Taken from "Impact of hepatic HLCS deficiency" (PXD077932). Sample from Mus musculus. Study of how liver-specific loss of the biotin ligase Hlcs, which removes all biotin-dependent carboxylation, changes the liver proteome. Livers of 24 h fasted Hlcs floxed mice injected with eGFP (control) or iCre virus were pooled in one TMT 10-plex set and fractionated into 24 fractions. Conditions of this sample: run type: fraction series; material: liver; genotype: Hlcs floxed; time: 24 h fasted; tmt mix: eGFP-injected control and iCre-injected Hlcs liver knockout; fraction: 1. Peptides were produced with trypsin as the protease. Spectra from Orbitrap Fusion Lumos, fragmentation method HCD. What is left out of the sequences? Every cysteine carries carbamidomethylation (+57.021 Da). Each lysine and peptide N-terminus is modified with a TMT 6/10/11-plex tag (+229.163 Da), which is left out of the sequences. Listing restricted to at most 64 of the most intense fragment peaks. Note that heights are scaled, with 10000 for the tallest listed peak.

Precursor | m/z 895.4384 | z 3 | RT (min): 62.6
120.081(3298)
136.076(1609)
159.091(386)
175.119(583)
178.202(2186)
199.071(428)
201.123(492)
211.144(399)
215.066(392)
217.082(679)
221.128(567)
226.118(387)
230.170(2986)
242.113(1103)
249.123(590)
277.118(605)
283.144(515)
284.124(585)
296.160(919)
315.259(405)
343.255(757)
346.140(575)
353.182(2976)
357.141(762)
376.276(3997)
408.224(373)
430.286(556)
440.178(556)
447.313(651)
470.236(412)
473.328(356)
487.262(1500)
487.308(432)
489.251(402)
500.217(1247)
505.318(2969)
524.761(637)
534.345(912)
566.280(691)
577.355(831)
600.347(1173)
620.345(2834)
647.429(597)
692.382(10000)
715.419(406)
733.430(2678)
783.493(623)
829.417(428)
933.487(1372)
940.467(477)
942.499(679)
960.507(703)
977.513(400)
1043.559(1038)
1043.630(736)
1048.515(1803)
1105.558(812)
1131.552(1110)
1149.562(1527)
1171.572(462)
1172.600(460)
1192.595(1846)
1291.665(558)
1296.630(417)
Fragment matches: 376.276 [y1], 505.318 [y2], 620.345 [y3], 733.430 [y4], 1043.559 [y6], 1172.600 [y7], 343.255 [b1], 430.286 [b2], 577.355 [b3], 692.382 [b4], 933.487 [b6], 1048.515 [b7], 1149.562 [b8], 1296.630 [b9], 487.308 [y2-H2O], 715.419 [y4-H2O], 1131.552 [b8-H2O], 315.259 [a1], 199.071 [internal DT-H2O], 217.082 [internal DT], 221.128 [internal TF-CO], 242.113 [internal P(ox)Q], 249.123 [internal TF], 277.118 [internal FE], 357.141 [internal DP(ox)Q], 440.178 [internal EFY], 120.081 [immonium F], 136.076 [immonium Y], 230.170 [cleaved tag]
Proposed sequence: ISFDP(ox)QDTFESEFYLDEK
P(correct): 75%
Neutral mass: 2683.293 Da